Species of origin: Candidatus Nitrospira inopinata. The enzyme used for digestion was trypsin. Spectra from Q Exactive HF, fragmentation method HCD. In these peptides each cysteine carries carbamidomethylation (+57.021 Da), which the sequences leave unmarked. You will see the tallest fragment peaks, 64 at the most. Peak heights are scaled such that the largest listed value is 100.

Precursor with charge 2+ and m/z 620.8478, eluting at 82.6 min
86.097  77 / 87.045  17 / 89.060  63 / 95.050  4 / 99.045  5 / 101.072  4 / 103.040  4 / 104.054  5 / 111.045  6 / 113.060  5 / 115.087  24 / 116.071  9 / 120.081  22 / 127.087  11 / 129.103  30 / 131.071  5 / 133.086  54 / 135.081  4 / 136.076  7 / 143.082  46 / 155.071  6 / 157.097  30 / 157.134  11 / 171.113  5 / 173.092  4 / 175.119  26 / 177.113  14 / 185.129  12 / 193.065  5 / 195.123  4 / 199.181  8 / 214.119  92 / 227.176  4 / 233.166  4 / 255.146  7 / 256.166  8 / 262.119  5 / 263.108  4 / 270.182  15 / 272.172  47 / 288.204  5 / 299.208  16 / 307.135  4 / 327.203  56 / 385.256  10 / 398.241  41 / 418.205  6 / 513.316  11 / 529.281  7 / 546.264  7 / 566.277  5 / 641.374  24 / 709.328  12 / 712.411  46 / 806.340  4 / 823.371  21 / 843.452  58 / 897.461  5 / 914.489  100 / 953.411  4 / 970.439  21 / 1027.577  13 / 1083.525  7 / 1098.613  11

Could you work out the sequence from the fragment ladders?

Precursor m/z 620.8478 at 2+ works out to 1239.681 Da neutral mass.

The y series is read from the C-terminus and starts from water plus a proton (19.018):
y1 175.119: +156.101 = R
y2 272.172: +97.053 = P
y3 385.256: +113.084 = L/I
y4 513.316: +128.060 = Q
y5 641.374: +128.058 = Q
y6 712.411: +71.037 = A
y7 843.452: +131.041 = M
y8 914.489: +71.037 = A
y9 1027.577: +113.088 = L/I
y10 1098.613: +71.036 = A
From the last y ion up to MH+: 142.08 = perhaps A + A

The b ions, taken from the N-terminus, build up from a proton (1.007):
b? 143.082: +142.075 = perhaps A + A
b? 214.119: +71.037 = A
b? 327.203: +113.084 = L/I
b? 398.241: +71.038 = A
b? 529.281: +131.040 = M

Result: <gap 142.075>ALAMAQQLPR, incomplete where a mass is shown. Any L could be I.

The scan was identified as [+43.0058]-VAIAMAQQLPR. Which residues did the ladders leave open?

142.075 = [+43.0058]-V (calculated 142.074)
Calculated mass 1239.676 Da; observed 1239.681 Da.

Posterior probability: 90%
Assigned peaks: 914.489 (y8), 214.119 (b2), 86.097 (Imm-L/I), 843.452 (y7), 327.203 (b3), 272.172 (y2), 143.082 (b1), 712.411 (y6), 398.241 (b4), 175.119 (y1), 115.087 (a1), 641.374 (y5), 299.208 (a3), 1027.577 (y9), 185.129 (int AI), 1098.613 (y10), 157.134 (int AI-CO), 513.316 (y4), 385.256 (y3), 256.166 (int AIA), 529.281 (b5), 255.146 (y2-NH3), 104.054 (Imm-M), 897.461 (y8-NH3), 101.072 (Imm-Q)